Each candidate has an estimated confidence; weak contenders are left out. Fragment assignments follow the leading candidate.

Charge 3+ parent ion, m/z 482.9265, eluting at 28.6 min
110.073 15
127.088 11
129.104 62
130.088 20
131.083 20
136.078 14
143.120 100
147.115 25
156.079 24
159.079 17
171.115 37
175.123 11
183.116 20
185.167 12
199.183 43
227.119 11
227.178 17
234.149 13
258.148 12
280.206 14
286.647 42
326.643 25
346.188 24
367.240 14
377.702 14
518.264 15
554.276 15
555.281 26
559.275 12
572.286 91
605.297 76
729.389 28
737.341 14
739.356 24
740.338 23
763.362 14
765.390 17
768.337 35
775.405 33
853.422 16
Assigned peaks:
  147.115 y1 +K
  518.264 y4 +DQQ
  605.297 y5 +S
  775.405 y7 +GL
  729.389 b7
  129.104 y1-H2O
  130.088 y1-NH3
  258.148 y2-NH3
  555.281 b5-H2O
Proposed peptide: KVEESVGLSDQQK
Chance of being right: 90%
Alternative assignments: n/a
Monoisotopic mass: 1445.7362 Da; Protein match: Polysaccharide deacetylase family protein (RAK27_15735, A0AAW9JU72); Position in protein: 165-177; Order taken from the database: K1-V6, D10-Q12

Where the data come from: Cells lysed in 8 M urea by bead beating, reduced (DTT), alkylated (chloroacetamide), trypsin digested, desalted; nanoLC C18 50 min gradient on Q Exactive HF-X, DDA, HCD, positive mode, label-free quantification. Digestion was done with trypsin. Acquisition details: instrument Q Exactive HF-X, fragmentation HCD.